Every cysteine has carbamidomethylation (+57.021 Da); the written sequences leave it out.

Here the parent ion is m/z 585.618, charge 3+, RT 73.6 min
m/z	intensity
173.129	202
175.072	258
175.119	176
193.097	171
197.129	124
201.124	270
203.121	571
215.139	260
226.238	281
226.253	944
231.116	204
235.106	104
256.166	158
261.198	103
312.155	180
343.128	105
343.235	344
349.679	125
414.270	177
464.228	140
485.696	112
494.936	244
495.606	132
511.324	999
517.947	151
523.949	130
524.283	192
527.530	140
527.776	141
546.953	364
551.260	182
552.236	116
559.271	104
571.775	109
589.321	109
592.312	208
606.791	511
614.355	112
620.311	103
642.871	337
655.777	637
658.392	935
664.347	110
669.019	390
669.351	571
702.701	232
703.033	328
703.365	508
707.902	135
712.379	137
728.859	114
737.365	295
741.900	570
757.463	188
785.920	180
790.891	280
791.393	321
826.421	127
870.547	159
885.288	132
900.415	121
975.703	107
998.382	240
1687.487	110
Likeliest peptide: SSS[Phospho]EGNDKLVFPAPVK (confidence 0.99)
Calculated mass: 1753.8288 Da
Bond coverage: 9 of 15
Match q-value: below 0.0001
Peaks accounted for:
173.129	202	n/a
175.072	258	b2
175.119	176	n/a
193.097	171	n/a
197.129	124	n/a
201.124	270	n/a
203.121	571	n/a
215.139	260	n/a
226.238	281	n/a
226.253	944	n/a
231.116	204	n/a
235.106	104	n/a
256.166	158	y5^2+
261.198	103	n/a
312.155	180	n/a
343.128	105	n/a
343.235	344	y3
349.679	125	n/a
414.270	177	y4
464.228	140	n/a
485.696	112	n/a
494.936	244	n/a
495.606	132	n/a
511.324	999	y5
517.947	151	n/a
523.949	130	n/a
524.283	192	n/a
527.530	140	n/a
527.776	141	n/a
546.953	364	n/a
551.260	182	n/a
552.236	116	n/a
559.271	104	n/a
571.775	109	n/a
589.321	109	n/a
592.312	208	n/a
606.791	511	n/a
614.355	112	y11^2+
620.311	103	n/a
642.871	337	y12^2+
655.777	637	n/a
658.392	935	y6
664.347	110	n/a
669.019	390	n/a
669.351	571	n/a
702.701	232	n/a
703.033	328	n/a
703.365	508	n/a
707.902	135	n/a
712.379	137	n/a
728.859	114	n/a
737.365	295	n/a
741.900	570	y14-98^2+
757.463	188	y7
785.920	180	n/a
790.891	280	y14^2+
791.393	321	y14^2+ 13C
826.421	127	n/a
870.547	159	y8
885.288	132	n/a
900.415	121	b9-98
975.703	107	n/a
998.382	240	b9
1687.487	110	n/a

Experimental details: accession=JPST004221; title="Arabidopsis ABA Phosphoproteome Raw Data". Source organism: Arabidopsis thaliana. The proteins underwent trypsin digestion. Mass spectrometer Q Exactive, fragmentation HCD.